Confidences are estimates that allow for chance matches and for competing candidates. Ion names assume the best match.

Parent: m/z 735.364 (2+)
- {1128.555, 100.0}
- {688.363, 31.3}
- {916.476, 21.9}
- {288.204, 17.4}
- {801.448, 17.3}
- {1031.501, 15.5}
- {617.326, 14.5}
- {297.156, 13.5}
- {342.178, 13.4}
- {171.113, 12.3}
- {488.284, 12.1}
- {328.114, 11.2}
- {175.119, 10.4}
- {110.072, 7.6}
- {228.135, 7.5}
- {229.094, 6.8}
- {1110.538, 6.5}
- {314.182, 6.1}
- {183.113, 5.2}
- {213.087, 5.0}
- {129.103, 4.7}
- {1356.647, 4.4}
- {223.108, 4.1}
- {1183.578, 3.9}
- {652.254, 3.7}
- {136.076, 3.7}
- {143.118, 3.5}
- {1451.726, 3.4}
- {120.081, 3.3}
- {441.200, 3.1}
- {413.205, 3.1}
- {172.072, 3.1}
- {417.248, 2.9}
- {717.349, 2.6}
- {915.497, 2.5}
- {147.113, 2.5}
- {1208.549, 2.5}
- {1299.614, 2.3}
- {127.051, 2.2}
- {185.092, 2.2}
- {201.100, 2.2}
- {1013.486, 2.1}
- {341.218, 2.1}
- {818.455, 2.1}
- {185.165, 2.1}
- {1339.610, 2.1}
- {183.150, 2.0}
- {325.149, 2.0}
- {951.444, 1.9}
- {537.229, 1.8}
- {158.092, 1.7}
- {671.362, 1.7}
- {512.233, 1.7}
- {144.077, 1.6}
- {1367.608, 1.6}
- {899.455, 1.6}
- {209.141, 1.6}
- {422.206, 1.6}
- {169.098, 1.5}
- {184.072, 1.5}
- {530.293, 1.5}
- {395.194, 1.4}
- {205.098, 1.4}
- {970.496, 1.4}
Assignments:
  175.119 y1
  288.204 y2
  417.248 y3
  488.284 y4
  617.326 y5
  688.363 y6
  801.448 y7
  916.476 y8
  1031.501 y9
  1128.555 y10
  1299.614 y12
  1356.647 y13
  171.113 b2
  228.135 b3
  342.178 b4
  158.092 y1-NH3
  899.455 y8-NH3
  1013.486 y9-H2O
  1110.538 y10-H2O
  1339.610 y13-NH3
  325.149 b4-NH3
  422.206 b5-NH3
  537.229 b6-NH3
  652.254 b7-NH3
  143.118 a2
  314.182 a4
  144.077 internal GN-CO
  172.072 internal GN
  185.092 internal PD-CO
  213.087 internal PD
  229.094 internal GGN
  328.114 internal PDD
  441.200 internal PDDL
  512.233 internal PDDLA
Interpretation: LGGNPDDLAEAELR (firm)
Mods: none; Theoretical neutral mass: 1468.7158 Da; Matched intensity: 79%; Bond coverage: 13 of 13

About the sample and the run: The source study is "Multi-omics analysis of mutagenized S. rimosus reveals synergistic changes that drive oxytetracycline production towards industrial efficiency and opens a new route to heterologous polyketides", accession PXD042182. Taxon: Streptomyces rimosus subsp. rimosus. Recorded for this sample: material: cells. Peptides were generated by digestion with trypsin. For these measurements the instrument was Q Exactive HF. Charge deconvolution was applied to those fragments whose charge was readable.